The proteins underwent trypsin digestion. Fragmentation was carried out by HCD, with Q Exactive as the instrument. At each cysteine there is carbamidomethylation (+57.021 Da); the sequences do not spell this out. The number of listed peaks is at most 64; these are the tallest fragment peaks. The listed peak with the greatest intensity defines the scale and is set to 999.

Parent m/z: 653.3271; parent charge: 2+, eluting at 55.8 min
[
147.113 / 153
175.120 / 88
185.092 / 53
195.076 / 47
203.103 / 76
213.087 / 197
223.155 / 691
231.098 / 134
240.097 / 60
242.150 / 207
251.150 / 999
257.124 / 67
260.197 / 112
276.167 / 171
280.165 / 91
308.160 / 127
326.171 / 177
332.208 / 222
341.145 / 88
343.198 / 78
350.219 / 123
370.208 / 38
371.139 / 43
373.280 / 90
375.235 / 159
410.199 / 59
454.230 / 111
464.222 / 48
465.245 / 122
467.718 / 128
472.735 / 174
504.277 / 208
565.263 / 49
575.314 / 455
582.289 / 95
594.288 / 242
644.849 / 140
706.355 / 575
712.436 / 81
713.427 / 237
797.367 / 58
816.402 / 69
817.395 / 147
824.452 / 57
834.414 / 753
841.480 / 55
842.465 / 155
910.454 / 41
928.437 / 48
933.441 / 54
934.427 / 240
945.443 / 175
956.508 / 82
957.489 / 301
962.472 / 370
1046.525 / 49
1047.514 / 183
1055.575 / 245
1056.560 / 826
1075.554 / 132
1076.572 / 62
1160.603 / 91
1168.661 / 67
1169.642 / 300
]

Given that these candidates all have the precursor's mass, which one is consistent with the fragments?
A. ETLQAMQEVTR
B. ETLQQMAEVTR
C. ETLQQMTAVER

Candidate B.

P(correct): 99%
Peak assignments:
mz,ion
175.120,y1
276.167,y2
375.235,y3
504.277,y4
575.314,y5
706.355,y6
834.414,y7
962.472,y8
1075.554,y9
231.098,b2
816.402,y7-H2O
817.395,y7-NH3
945.443,y8-NH3
472.735,y8-H2O^2
213.087,b2-H2O
326.171,b3-H2O
454.230,b4-H2O
582.289,b5-H2O
203.103,a2
343.198,int TLQ
370.208,int LQQ
Another precursor seems to contribute: HLVDEPQNLIK [z=2] - y1 147.113, b2 251.150, y2 260.197, b3 350.219, y3 373.280, b4 465.245, b5 594.288, y6 712.436, y7 841.480, b8 933.441, y8 956.508, b9 1046.525, y9 1055.575, y10 1168.661